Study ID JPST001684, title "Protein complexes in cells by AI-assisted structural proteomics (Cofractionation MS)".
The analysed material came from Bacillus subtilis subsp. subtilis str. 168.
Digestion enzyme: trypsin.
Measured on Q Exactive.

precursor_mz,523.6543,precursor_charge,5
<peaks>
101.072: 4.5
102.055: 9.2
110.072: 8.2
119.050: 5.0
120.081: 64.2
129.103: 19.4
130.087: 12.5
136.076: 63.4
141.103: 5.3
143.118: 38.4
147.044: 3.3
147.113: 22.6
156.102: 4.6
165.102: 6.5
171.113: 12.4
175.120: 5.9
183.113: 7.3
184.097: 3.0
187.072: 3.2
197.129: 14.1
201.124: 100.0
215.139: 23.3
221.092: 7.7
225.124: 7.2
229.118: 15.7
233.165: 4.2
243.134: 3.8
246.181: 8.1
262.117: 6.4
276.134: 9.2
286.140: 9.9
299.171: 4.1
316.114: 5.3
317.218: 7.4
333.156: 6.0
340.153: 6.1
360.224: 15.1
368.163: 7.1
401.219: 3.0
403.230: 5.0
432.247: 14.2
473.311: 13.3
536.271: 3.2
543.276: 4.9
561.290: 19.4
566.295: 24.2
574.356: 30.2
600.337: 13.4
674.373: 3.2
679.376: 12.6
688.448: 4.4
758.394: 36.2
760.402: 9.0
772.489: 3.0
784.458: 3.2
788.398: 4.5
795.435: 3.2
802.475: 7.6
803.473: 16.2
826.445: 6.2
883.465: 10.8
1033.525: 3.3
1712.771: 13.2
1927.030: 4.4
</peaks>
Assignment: DLGLDGHYHAFKVEENDLEDAVK
Confidence: probable, 90%
Also possible: -
Formula: C115H172N30O40
Precursor mass error: +0.2 ppm
Intensity explained: 58%
Cleavages seen: 9 of 22
Taxon: Bacillus subtilis
Observed mass: 2613.235 Da
Residues whose order the peaks leave open: D1-L2, L4-H9, A10-D17
Peak labels:
<peaks>
101.072: 4.5 "?"
102.055: 9.2 "immonium E"
110.072: 8.2 "immonium H"
119.050: 5.0 "?"
120.081: 64.2 "immonium F"
129.103: 19.4 "y1-H2O"
130.087: 12.5 "y1-NH3"
136.076: 63.4 "immonium Y"
141.103: 5.3 "?"
143.118: 38.4 "internal-LG-CO"
147.044: 3.3 "?"
147.113: 22.6 "y1"
156.102: 4.6 "?"
165.102: 6.5 "?"
171.113: 12.4 "internal-LG"
175.120: 5.9 "?"
183.113: 7.3 "?"
184.097: 3.0 "?"
187.072: 3.2 "internal-DA"
197.129: 14.1 "?"
201.124: 100.0 "a2"
215.139: 23.3 "internal-LE-CO"
221.092: 7.7 "?"
225.124: 7.2 "internal-LE-H2O"
229.118: 15.7 "b2"
233.165: 4.2 "?"
243.134: 3.8 "internal-LE"
246.181: 8.1 "y2"
262.117: 6.4 "?"
276.134: 9.2 "?"
286.140: 9.9 "b3"
299.171: 4.1 "?"
316.114: 5.3 "internal-EDA"
317.218: 7.4 "y3"
333.156: 6.0 "?"
340.153: 6.1 "?"
360.224: 15.1 "?"
368.163: 7.1 "?"
401.219: 3.0 "?"
403.230: 5.0 "?"
432.247: 14.2 "y4"
473.311: 13.3 "?"
536.271: 3.2 "y14^3"
543.276: 4.9 "y5-H2O"
561.290: 19.4 "y5"
566.295: 24.2 "?"
574.356: 30.2 "?"
600.337: 13.4 "?"
674.373: 3.2 "y6"
679.376: 12.6 "?"
688.448: 4.4 "?"
758.394: 36.2 "?"
760.402: 9.0 "?"
772.489: 3.0 "?"
784.458: 3.2 "?"
788.398: 4.5 "?"
795.435: 3.2 "?"
802.475: 7.6 "?"
803.473: 16.2 "?"
826.445: 6.2 "?"
883.465: 10.8 "?"
1033.525: 3.3 "?"
1712.771: 13.2 "?"
1927.030: 4.4 "?"
</peaks>